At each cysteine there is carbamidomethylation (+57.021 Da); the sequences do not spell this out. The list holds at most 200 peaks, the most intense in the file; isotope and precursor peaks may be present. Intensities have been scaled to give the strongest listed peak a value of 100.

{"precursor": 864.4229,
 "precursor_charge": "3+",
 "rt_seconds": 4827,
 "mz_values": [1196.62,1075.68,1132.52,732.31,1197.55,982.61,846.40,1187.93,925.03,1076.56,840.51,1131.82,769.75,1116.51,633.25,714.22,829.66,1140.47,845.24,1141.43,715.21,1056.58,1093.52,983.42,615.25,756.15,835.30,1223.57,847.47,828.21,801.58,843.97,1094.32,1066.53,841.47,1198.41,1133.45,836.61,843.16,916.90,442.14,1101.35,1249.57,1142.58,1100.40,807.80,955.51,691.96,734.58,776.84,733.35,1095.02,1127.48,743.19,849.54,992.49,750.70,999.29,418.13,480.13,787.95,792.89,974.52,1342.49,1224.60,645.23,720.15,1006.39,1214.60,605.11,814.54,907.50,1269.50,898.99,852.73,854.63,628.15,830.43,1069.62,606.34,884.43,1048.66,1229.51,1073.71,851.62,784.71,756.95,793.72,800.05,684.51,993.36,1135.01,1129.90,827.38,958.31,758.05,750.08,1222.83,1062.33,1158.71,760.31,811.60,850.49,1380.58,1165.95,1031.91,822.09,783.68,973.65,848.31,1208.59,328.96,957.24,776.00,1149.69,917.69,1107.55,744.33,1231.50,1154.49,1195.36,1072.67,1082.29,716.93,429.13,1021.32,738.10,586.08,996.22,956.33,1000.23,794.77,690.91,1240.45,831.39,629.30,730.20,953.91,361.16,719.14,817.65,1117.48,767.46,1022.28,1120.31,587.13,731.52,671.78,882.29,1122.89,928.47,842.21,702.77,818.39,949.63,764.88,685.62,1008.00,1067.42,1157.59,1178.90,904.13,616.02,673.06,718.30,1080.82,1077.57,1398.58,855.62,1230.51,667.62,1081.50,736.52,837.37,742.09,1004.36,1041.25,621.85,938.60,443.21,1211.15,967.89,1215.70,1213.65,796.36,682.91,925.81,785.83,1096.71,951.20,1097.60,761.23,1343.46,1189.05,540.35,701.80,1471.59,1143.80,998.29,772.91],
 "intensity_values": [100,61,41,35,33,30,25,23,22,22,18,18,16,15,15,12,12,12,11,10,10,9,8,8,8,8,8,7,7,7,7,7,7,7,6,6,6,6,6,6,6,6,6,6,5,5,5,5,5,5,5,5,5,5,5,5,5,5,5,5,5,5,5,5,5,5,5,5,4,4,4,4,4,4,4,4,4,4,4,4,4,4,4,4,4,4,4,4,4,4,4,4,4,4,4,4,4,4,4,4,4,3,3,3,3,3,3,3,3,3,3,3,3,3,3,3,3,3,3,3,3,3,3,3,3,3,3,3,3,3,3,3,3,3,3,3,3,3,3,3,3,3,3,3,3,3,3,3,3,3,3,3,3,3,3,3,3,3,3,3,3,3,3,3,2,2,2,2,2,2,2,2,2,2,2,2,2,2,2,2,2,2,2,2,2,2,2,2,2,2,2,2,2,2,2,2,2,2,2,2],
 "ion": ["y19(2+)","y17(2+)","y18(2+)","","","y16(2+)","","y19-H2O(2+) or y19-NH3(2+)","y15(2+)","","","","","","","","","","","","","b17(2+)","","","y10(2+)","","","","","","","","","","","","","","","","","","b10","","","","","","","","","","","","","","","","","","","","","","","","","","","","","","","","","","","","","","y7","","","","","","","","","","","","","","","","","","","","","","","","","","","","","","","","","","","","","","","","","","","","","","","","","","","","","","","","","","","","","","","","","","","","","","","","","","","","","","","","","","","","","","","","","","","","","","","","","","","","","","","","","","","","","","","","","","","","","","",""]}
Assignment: AKELWDTLYQ[Deamidated]LETDKFEFGEK (prob. 0.85); alternatively something unlisted (prob. 0.15)
Monoisotopic mass: 2590.2479 Da; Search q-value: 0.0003; Measured neutral mass: 2590.247 Da; Order taken from the database: A1-K2, T7-Q10, E12-D14, K15-E17, F18-K21

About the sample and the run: The digestion used trypsin. The spectra were recorded with CID fragmentation. Fragment masses are of low resolution, good to about 0.5 m/z.